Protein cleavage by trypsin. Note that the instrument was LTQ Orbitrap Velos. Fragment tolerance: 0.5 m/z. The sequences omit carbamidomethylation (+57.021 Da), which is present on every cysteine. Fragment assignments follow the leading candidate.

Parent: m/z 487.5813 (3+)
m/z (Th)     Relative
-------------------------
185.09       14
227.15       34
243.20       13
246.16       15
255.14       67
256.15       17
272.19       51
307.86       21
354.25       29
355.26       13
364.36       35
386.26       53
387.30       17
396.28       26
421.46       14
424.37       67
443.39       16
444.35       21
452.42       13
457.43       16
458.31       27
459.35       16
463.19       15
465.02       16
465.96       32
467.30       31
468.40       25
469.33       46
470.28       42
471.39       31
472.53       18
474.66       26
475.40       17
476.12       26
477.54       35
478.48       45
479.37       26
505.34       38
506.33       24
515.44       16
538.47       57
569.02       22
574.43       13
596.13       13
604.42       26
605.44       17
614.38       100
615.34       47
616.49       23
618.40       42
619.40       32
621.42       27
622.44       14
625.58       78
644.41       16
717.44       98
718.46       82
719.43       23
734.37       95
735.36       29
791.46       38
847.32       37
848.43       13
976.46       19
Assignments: 272.19 = y2, 386.26 = y3, 243.20 = y4 2+, 614.38 = y5, 307.86 = y5 2+, 364.36 = y6 2+, 458.31 = b4, 621.42 = b5, 734.37 = b6, 424.37 = b7 2+, 976.46 = b8, 538.47 = b9 2+, 467.30 = y4-H2O, 387.30 = y3 isotope, 615.34 = y5 isotope, 622.44 = b5 isotope, 735.36 = b6 isotope
Leading candidate: DNEVYLIEVNPR (confident)
Modifications: none
Molecular formula: C64H101N17O22
Mass error: -5.9 ppm
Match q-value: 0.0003
Observed mass: 1459.722 Da
Order not shown by the fragments: D1-V4, P11-R12